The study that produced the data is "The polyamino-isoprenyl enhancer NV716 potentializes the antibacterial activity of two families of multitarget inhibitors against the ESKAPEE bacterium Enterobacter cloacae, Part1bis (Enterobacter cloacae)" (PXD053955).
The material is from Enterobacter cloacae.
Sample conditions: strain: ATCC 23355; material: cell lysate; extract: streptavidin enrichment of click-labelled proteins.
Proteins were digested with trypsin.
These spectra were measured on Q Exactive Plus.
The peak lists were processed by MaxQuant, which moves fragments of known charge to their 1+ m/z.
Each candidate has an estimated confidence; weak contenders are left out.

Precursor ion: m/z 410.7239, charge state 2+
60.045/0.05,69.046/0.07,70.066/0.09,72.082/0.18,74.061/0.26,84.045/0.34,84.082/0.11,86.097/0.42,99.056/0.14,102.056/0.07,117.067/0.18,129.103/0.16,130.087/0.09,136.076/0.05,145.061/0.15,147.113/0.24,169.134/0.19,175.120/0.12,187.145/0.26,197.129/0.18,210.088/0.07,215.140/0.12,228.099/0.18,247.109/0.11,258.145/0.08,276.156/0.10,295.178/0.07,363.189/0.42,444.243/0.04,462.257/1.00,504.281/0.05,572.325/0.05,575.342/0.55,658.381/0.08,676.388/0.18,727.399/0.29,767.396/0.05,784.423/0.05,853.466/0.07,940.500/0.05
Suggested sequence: GSTIVSEK, 0.99
Mass error: -0.7 ppm
Share of listed intensity explained: 78%
Bonds covered: 6 of 7
Measured neutral mass: 819.433 Da
Labelled peaks: 60.045 -> S immonium; 72.082 -> V immonium; 74.061 -> T immonium; 84.045 -> E-H2O immonium; 84.082 -> K-NH3 immonium; 86.097 -> L/I immonium; 102.056 -> E immonium; 117.067 -> a2; 129.103 -> y1-H2O; 130.087 -> y1-NH3; 145.061 -> b2; 147.113 -> y1; 187.145 -> TI-CO internal; 197.129 -> TI-H2O internal; 215.140 -> TI internal; 228.099 -> b3-H2O; 258.145 -> y2-H2O; 276.156 -> y2; 363.189 -> y3; 444.243 -> y4-H2O; 462.257 -> y4; 575.342 -> y5; 658.381 -> y6-H2O; 676.388 -> y6